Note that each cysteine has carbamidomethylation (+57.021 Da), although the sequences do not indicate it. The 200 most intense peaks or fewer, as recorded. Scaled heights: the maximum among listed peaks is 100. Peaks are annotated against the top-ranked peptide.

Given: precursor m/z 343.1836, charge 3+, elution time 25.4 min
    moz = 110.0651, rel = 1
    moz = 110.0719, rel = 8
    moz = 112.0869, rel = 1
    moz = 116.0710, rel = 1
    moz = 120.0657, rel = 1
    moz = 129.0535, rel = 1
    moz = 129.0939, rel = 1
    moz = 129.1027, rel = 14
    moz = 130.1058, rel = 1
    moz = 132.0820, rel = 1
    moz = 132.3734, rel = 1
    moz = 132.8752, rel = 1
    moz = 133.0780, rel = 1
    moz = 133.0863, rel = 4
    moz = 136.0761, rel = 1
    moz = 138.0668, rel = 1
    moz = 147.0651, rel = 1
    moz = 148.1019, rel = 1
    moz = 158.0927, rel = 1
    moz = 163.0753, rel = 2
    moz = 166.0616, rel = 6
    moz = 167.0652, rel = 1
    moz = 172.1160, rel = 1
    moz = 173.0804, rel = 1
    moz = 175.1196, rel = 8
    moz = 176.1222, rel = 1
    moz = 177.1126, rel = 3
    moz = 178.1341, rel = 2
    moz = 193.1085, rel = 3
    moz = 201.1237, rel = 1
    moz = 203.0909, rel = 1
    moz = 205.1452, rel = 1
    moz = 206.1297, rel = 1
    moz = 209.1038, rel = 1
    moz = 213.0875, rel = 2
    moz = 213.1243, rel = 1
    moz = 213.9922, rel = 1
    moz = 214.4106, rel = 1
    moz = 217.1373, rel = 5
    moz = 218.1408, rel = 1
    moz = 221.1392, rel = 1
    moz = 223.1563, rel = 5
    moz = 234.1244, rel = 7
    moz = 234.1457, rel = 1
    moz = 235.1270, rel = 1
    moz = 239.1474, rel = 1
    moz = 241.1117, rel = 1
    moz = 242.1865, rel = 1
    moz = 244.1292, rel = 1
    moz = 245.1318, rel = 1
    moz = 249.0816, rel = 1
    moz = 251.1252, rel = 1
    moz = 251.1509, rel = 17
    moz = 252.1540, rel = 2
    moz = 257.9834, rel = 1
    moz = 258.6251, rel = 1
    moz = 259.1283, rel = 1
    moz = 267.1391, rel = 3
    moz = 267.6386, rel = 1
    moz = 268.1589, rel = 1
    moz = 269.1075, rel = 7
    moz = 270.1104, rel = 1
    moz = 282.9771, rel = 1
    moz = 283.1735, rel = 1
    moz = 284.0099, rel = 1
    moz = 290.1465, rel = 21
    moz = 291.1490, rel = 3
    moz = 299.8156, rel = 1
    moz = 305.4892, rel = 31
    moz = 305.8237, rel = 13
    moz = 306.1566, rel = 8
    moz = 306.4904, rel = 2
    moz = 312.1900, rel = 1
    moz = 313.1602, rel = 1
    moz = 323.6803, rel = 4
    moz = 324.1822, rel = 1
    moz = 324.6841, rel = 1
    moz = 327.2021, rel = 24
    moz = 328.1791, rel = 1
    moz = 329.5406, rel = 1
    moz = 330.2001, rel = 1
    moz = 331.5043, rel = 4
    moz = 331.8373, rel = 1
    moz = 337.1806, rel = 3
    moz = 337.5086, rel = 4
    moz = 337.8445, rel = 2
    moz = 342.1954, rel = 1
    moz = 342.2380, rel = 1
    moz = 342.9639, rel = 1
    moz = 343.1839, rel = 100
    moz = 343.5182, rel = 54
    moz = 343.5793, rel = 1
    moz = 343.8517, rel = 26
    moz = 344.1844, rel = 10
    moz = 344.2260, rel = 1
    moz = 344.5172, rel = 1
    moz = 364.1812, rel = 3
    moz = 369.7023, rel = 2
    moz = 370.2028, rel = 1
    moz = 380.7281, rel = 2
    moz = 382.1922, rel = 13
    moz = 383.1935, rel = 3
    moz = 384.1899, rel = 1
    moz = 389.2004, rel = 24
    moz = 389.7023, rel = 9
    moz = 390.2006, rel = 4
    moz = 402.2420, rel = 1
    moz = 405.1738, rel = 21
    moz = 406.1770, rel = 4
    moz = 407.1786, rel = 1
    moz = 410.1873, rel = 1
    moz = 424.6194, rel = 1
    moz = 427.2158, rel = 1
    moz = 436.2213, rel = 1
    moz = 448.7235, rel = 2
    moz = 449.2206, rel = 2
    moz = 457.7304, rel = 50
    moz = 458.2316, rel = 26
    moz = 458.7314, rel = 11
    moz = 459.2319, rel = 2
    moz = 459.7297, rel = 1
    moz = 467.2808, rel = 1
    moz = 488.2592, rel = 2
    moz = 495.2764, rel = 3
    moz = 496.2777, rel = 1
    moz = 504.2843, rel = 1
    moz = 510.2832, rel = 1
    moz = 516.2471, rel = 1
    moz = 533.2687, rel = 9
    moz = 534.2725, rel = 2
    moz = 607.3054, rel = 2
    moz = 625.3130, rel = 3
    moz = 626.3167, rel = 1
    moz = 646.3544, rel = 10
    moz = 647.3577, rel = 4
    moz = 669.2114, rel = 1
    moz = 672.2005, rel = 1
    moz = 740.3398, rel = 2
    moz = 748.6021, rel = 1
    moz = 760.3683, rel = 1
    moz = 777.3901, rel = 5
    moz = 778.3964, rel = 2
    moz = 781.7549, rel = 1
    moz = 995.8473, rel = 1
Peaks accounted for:
- y1 +R, 175.1196
- y2 +D, 290.1465
- y3 +D, 405.1738
- y3++, 203.0909
- y4 +K, 533.2687
- y4++, 267.1391
- y5 +L, 646.3544
- y5++, 323.6803
- y6 +M, 777.3901
- y6++, 389.2004
- y7++ +H, 457.7304
- y7+++, 305.4892
- b2 +LH, 251.1509
- b3 +M, 382.1922
- b4 +L, 495.2764
- b5++ +K, 312.1900
- b6++ +D, 369.7023
- b7++ +D, 427.2158
- y1-NH3, 158.0927
- y4-NH3, 516.2471
- y4-NH3++, 258.6251
- y6-NH3, 760.3683
- y7-H2O++, 448.7235
- y7-NH3++, 449.2206
- b3-H2O, 364.1812
- a2, 223.1563
- a4, 467.2808
- p-H2O+++, 337.1806
- p-NH3+++, 337.5086
- p+++, 343.1839
- internal ML-CO, 217.1373
- internal HM-CO, 241.1117
- internal LK, 242.1865
- internal KD, 244.1292
- internal ML, 245.1318
- internal HM, 269.1075
- internal HMLK, 510.2832
- imm(H), 110.0719
- imm(R-NH3), 112.0869
- y1 isotope, 176.1222
- internal ML-CO isotope, 218.1408
- b2 isotope, 252.1540
- y4-NH3++ isotope, 259.1283
- y4++ isotope, 267.6386
- internal HM isotope, 270.1104
- y2 isotope, 291.1490
- y7+++ isotope, 305.8237
- y7+++ 2nd isotope, 306.1566
- y7+++ 3rd isotope, 306.4904
- y5++ isotope, 324.1822
- p-NH3+++ isotope, 337.8445
- p+++ isotope, 343.5182
- p+++ 2nd isotope, 343.8517
- p+++ 3rd isotope, 344.1844
- b6++ isotope, 370.2028
- b3 isotope, 383.1935
- y6++ isotope, 389.7023
- y6++ 2nd isotope, 390.2006
- y3 isotope, 406.1770
- y3 2nd isotope, 407.1786
- y7++ isotope, 458.2316
- y7++ 2nd isotope, 458.7314
- y7++ 3rd isotope, 459.2319
- b4 isotope, 496.2777
- y4 isotope, 534.2725
- y5 isotope, 647.3577
- y6 isotope, 778.3964
Rank 1: LHMLKDDR, very high
Formula: C43H74N14O13S
Precursor error: +0.9 ppm
Bond coverage: 7 of 7

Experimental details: Organism of origin: Homo sapiens. Dissociation method: HCD.